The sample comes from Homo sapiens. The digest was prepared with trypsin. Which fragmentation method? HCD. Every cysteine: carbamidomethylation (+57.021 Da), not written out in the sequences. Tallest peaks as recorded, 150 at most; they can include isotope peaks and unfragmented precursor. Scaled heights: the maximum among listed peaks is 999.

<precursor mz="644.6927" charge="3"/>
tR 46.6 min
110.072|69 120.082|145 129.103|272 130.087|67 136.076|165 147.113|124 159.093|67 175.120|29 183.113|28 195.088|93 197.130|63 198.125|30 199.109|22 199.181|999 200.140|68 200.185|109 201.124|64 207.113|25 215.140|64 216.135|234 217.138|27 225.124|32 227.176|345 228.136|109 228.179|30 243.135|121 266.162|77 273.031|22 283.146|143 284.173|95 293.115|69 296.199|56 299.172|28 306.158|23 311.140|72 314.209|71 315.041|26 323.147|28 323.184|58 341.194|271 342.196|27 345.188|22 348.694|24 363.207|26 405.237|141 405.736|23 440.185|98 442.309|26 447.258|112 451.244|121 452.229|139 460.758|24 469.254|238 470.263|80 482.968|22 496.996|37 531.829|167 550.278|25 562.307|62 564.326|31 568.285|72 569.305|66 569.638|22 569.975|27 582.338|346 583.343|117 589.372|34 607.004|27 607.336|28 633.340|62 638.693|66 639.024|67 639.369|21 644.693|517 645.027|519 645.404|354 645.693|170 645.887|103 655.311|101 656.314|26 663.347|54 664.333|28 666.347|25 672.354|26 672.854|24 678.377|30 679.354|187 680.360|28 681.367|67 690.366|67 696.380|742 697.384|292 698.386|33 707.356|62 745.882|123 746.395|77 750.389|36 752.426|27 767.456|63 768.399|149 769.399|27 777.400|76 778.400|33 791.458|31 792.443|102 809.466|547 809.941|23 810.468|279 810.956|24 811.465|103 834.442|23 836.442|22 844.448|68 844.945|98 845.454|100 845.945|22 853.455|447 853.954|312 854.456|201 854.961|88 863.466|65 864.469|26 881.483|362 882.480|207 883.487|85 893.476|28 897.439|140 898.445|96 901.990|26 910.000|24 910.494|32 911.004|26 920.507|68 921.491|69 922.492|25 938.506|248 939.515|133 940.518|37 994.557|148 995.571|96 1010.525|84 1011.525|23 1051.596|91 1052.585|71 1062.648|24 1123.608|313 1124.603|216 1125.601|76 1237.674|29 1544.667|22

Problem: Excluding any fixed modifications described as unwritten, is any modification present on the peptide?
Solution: No, none to report.

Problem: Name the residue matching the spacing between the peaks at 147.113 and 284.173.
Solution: It works out to 137.060, which fits histidine (H) (residue mass 137.059).

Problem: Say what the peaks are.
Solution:
| m/z | ion |
|---|---|
| 147.113 | y1 |
| 284.173 | y2 |
| 341.194 | y3 |
| 469.254 | y4 |
| 582.338 | y5 |
| 696.380 | y6 |
| 348.694 | y6(2+) |
| 809.466 | y7 |
| 405.237 | y7(2+) |
| 938.506 | y8 |
| 1051.596 | y9 |
| 672.354 | y11(2+) |
| 745.882 | y12(2+) |
| 809.941 | y13(2+) |
| 853.455 | y14(2+) |
| 569.305 | y14(3+) |
| 910.000 | y15(2+) |
| 227.176 | b2 |
| 314.209 | b3 |
| 442.309 | b4 |
| 589.372 | b5 |
| 881.483 | b7 |
| 994.557 | b8 |
| 1123.608 | b9 |
| 562.307 | b9(2+) |
| 893.476 | b15(2+) |
| 129.103 | y1-H2O |
| 130.087 | y1-NH3 |
| 266.162 | y2-H2O |
| 323.184 | y3-H2O |
| 451.244 | y4-H2O |
| 452.229 | y4-NH3 |
| 679.354 | y6-NH3 |
| 792.443 | y7-NH3 |
| 921.491 | y8-NH3 |
| 460.758 | y8-H2O(2+) |
| 663.347 | y11-H2O(2+) |
| 844.448 | y14-H2O(2+) |
| 844.945 | y14-NH3(2+) |
| 296.199 | b3-H2O |
| 863.466 | b7-H2O |
| 199.181 | a2 |
| 638.693 | precursor-H2O(3+) |
| 644.693 | precursor(3+) |
| 183.113 | int LS-H2O |
| 195.088 | int GH |
| 198.125 | int SK-H2O |
| 200.140 | int LN-CO |
| 201.124 | int LS |
| 215.140 | int EL-CO |
| 216.135 | int SK |
| 225.124 | int EL-H2O |
| 228.136 | int LN |
| 243.135 | int EL |
| 283.146 | int FY-CO |
| 293.115 | int YE |
| 299.172 | int IQG |
| 311.140 | int FY |
| 323.147 | int QGH |
| 363.207 | int SKF |
| 440.185 | int FYE |
| 470.263 | int LELN |
| 110.072 | imm. H |
| 120.082 | imm. F |
| 136.076 | imm. Y |
| 200.185 | a2 13C |
| 217.138 | int SK 13C |
| 228.179 | b2 13C |
| 342.196 | y3 13C |
| 405.736 | y7(2+) 13C |
| 569.638 | y14(3+) 13C |
| 569.975 | y14(3+) 13C2 |
| 583.343 | y5 13C |
| 639.024 | precursor-H2O(3+) 13C |
| 645.027 | precursor(3+) 13C |
| 672.854 | y11(2+) 13C |
| 680.360 | y6-NH3 13C |
| 697.384 | y6 13C |
| 698.386 | y6 13C2 |
| 810.468 | y7 13C |
| 811.465 | y7 13C2 |
| 853.954 | y14(2+) 13C |
| 854.456 | y14(2+) 13C2 |
| 854.961 | y14(2+) 13C3 |
| 864.469 | b7-H2O 13C |
| 882.480 | b7 13C |
| 883.487 | b7 13C2 |
| 910.494 | y15(2+) 13C |
| 911.004 | y15(2+) 13C2 |
| 922.492 | y8-NH3 13C |
| 939.515 | y8 13C |
| 940.518 | y8 13C2 |
| 1124.603 | b9 13C |
| 1125.601 | b9 13C2 |

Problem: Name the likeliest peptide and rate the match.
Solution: LLSKFYELELNIQGHK (confidence 99%)